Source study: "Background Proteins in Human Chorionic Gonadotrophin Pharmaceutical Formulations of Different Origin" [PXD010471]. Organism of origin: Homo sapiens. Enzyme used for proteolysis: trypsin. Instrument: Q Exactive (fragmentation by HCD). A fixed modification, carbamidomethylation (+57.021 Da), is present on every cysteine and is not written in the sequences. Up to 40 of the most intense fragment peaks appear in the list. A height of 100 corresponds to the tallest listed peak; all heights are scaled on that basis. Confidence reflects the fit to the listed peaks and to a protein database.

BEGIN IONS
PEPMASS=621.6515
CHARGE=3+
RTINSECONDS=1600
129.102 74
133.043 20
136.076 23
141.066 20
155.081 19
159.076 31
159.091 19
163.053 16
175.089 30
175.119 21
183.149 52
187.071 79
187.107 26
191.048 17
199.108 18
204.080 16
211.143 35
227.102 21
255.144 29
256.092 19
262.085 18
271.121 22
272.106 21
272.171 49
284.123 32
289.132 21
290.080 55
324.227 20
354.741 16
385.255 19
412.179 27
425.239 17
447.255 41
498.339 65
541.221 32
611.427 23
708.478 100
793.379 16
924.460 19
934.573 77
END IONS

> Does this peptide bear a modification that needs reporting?
Nope.

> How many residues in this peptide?
Its length is 16 residues.

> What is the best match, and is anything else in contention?
#1 ECVPGEQEPEPILIPR [almost certain]

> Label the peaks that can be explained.
175.12 (y1) | 272.17 (y2) | 385.26 (y3) | 498.34 (y4) | 611.43 (y5) | 708.48 (y6) | 354.74 (y6^2+) | 934.57 (y8) | 290.08 (b2) | 255.14 (y2-NH3) | 262.09 (a2) | 284.12 (PGE internal) | 324.23 (PIL internal) | 412.18 (PGEQ internal) | 541.22 (PGEQE internal) | 133.04 (imm(C(cam)))

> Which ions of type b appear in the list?
b2.

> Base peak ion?
m/z 708.478 is labelled y6, which refers to the last 6 residues (PILIPR), charge 1+.